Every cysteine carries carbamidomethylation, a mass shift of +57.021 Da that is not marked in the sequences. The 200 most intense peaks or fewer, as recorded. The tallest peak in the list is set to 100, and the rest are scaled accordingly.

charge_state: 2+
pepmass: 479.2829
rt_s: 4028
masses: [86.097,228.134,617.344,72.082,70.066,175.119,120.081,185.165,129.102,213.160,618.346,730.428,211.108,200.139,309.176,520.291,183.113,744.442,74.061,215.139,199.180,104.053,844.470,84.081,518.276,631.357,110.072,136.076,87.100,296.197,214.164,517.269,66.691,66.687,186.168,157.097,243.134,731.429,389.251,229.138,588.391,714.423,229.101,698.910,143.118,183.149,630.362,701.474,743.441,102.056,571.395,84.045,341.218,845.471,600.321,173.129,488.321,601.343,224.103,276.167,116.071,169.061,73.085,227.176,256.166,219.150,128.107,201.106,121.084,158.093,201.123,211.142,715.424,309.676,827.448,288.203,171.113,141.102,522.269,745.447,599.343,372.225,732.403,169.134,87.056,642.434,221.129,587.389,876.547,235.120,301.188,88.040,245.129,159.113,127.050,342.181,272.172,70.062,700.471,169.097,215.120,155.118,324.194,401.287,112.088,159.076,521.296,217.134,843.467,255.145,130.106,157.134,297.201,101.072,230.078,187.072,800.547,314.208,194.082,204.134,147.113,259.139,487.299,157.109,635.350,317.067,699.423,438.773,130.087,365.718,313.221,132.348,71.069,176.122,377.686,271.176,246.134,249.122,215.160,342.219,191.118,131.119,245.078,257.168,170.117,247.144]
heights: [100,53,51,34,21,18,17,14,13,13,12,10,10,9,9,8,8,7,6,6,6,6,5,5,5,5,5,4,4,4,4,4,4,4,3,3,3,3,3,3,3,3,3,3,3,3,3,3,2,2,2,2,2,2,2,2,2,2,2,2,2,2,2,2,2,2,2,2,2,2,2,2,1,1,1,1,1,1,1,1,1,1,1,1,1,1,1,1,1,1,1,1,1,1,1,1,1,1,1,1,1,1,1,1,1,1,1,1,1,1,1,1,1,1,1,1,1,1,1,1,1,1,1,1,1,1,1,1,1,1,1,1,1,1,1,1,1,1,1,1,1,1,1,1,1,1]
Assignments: 175.119 = y1; 276.167 = y2; 389.251 = y3; 520.291 = y4; 617.344 = y5; 309.176 = y5^2+; 730.428 = y6; 365.718 = y6^2+; 844.470 = y7; 228.134 = b2; 341.218 = b3; 157.109 = y1-H2O; 158.093 = y1-NH3; 259.139 = y2-NH3; 372.225 = y3-NH3; 600.321 = y5-NH3; 827.448 = y7-NH3; 211.108 = b2-NH3; 324.194 = b3-NH3; 200.139 = a2; 313.221 = a3; 183.149 = internal LP-CO; 201.106 = internal PM-CO; 211.142 = internal LP; 215.139 = internal LT; 229.101 = internal PM; 70.066 = imm P; 74.061 = imm T; 86.097 = imm L/I; 87.056 = imm N; 104.053 = imm M; 112.088 = imm R-NH3; 71.069 = imm P iso1; 87.100 = imm L/I iso1; 176.122 = y1 iso1; 229.138 = b2 iso1; 309.676 = y5^2+ iso1; 342.219 = b3 iso1; 521.296 = y4 iso1; 618.346 = y5 iso1; 731.429 = y6 iso1; 845.471 = y7 iso1
Candidate: LNLPMLTR (confidence 99%)
Mods: none | Elemental formula: C42H76N12O11S | Calculated mass: 956.5477 Da | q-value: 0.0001 | Taxon: Myxococcus xanthus | Measured neutral mass: 956.551 Da | Residues the ladder does not order: none

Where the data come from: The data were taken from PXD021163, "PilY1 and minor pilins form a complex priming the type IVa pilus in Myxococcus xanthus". The biological source of the sample is Myxococcus xanthus DK 1622. Sample details: strain: DK1622 derivative. For digestion, trypsin was used. Mass spectrometer: Q Exactive.